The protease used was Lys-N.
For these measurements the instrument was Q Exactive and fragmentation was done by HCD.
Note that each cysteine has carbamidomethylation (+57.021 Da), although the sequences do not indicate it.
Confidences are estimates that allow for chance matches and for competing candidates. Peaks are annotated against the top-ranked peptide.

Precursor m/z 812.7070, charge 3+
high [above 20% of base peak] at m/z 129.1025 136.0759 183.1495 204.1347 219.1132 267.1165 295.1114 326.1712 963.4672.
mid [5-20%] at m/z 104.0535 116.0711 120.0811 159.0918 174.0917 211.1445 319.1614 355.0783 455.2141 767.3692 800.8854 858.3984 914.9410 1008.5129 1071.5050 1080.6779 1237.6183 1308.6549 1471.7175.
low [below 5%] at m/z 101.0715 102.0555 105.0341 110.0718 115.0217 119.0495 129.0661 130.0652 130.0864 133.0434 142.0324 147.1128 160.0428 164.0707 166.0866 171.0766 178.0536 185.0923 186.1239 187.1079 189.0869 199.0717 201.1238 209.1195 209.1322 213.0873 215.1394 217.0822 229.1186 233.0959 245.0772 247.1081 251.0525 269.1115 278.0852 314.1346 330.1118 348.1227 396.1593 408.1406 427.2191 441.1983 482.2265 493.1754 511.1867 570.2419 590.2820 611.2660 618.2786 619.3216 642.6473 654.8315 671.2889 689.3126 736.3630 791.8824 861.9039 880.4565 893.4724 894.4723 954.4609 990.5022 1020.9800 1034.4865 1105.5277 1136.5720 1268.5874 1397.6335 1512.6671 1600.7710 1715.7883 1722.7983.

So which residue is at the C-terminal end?
Lysine, i.e. K.

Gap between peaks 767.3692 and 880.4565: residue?
Observed difference: 113.0873. Matching residue: leucine or isoleucine (L/I). Residue mass: 113.0841.

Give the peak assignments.
147.1128 -> y1 +K, 204.1347 -> y2 +G, 319.1614 -> y3 +D, 482.2265 -> y4 +Y, 611.2660 -> y5 +E, 767.3692 -> y6 +R, 880.4565 -> y7 +L, 1008.5129 -> y8 +Q, 1136.5720 -> y9 +Q, 1237.6183 -> y10 +T, 1308.6549 -> y11 +A, 654.8315 -> y11^2+, 1471.7175 -> y12 +Y, 736.3630 -> y12^2+, 1600.7710 -> y13 +E, 800.8854 -> y13^2+, 1715.7883 -> y14 +D, 858.3984 -> y14^2+, 914.9410 -> y15^2+ +I, 963.4672 -> y16^2+ +P, 1020.9800 -> y17^2+ +D, 1071.5050 -> y18^2+ +T, 295.1114 -> b2 +YM, 396.1593 -> b3 +T, 511.1867 -> b4 +D, 129.1025 -> y1-18, 130.0864 -> y1-17, 186.1239 -> y2-18, 187.1079 -> y2-17, 990.5022 -> y8-18, 791.8824 -> y13-18^2+, 954.4609 -> y16-18^2+, 493.1754 -> b4-18, 267.1165 -> a2, 183.1495 -> PI-28 internal, 185.0923 -> DP-28 internal, 189.0869 -> TD-28 internal, 199.0717 -> TD-18 internal, 201.1238 -> ID-28 internal, 211.1445 -> PI internal, 213.0873 -> DP internal, 217.0822 -> TD internal, 229.1186 -> ID internal, 233.0959 -> MT internal, 245.0772 -> DE internal, 314.1346 -> TDP internal, 326.1712 -> DPI internal, 330.1118 -> MTD-18 internal, 348.1227 -> MTD internal, 408.1406 -> DEY internal, 427.2191 -> TDPI internal, 441.1983 -> DPID internal, 455.2141 -> PIDE internal, 618.2786 -> PIDEY internal, 689.3126 -> PIDEYA internal, 101.0715 -> imm(Q), 102.0555 -> imm(E), 104.0535 -> imm(M), 136.0759 -> imm(Y)

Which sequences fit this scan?
YMTDPIDEYATQQLREYDGK
How sure: 99%

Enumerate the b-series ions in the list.
b2, b3 and b4.